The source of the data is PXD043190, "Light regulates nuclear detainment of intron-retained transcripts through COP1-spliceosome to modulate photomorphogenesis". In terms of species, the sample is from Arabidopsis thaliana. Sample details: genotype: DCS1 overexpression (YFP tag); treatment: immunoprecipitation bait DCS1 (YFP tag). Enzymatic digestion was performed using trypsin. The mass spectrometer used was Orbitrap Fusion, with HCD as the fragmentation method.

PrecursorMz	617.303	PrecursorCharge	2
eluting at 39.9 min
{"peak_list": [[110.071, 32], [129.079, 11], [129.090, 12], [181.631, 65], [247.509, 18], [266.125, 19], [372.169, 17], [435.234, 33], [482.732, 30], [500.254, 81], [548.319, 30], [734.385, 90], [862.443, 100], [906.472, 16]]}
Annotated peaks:
| m/z | ion |
|---|---|
| 435.234 | y3 +PYR |
| 548.319 | y4 +I |
| 734.385 | y6 +GE |
| 862.443 | y7 +Q |
| 500.254 | y8^2 +H |
| 372.169 | b3 +FSH |
| 266.125 | int(HQ) |
| 110.071 | immonium H |
Suggested sequence: FSHQGEIPYR, probability 99%
Modifications: none
Calculated monoisotopic mass: 1232.5938 Da
Matched intensity: 72%
Specificity: one end was not made by the enzyme
Order taken from the database: F1-S2, G5-E6, P8-R10